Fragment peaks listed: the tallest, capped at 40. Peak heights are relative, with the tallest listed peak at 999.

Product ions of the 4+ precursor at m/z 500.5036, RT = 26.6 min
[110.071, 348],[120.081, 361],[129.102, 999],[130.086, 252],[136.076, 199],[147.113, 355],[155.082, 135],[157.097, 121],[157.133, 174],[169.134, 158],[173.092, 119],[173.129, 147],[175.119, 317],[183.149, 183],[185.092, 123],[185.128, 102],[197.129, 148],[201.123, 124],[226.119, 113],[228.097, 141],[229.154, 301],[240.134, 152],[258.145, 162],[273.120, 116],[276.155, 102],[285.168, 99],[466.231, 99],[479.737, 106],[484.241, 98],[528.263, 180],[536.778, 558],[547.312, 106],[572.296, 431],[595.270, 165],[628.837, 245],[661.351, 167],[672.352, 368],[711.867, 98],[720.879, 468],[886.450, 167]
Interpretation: SGTANQPSIAPHRC[Carbamidomethyl]LFSR [90%]
PTMs: carbamidomethylation on C14; Chemical formula: C84H135N29O26S; Calculated monoisotopic mass: 1997.9854 Da; Error: -0.0 ppm; Measured neutral mass: 1997.985 Da
Fragment ions: y1 (175.119); y8 2+ (536.778); y9 2+ (572.296); y10 2+ (628.837); y11 2+ (672.352); y12 2+ (720.879); y7-NH3 2+ (479.737); y8-NH3 2+ (528.263); y12-H2O 2+ (711.867); b3-H2O (228.097); int TA-H2O (155.082); int PS-CO (157.097); int IA-CO (157.133); int TA (173.092); int SI-CO (173.129); int PS (185.092); int IA (185.128); int SI (201.123); int QP (226.119); immonium H (110.071); immonium F (120.081)

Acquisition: Conditions of this sample: run type: standard. Fragmented by HCD. No biological sample was used; the peptides were synthesised.